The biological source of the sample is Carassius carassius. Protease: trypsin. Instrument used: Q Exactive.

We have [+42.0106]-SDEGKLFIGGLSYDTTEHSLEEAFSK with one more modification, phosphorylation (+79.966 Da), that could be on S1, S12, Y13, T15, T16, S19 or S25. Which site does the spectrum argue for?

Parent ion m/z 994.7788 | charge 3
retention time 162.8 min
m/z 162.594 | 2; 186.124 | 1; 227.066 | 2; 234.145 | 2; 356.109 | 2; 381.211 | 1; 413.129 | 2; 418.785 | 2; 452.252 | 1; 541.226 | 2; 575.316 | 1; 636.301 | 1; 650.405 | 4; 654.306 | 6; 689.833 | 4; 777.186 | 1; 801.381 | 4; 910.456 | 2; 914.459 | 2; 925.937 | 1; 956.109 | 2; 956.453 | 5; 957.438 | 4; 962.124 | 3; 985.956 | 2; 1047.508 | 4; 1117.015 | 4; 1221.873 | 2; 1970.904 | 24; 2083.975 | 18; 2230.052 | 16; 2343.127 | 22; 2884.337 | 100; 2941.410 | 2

The residue carrying it is S1: [+42.0106]-S[+79.9663]DEGKLFIGGLSYDTTEHSLEEAFSK. Placement on S1 fits y17 2+ at 957.438, y18 at 1970.904 and y19 at 2083.975; placement on S12 does not. With the modification on S1 there is a fit to y17 2+ at 957.438, y18 at 1970.904 and y19 at 2083.975; with it on Y13 there is not. It is S1, and not T15, that fits y17 2+ at 957.438, y18 at 1970.904 and y19 at 2083.975.

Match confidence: high, 99%
Assignments: {"227.066": "b2-H3PO4", "234.145": "y2", "356.109": "b3-H3PO4", "381.211": "y3", "413.129": "b4-H3PO4", "452.252": "y4", "541.226": "b5-H3PO4", "654.306": "b6-H3PO4", "689.833": "y12 2+", "801.381": "b7-H3PO4", "910.456": "y8", "914.459": "b8-H3PO4", "957.438": "y17 2+", "962.124": "p-H3PO4 3+", "985.956": "y18 2+", "1047.508": "y9", "1970.904": "y18", "2083.975": "y19"}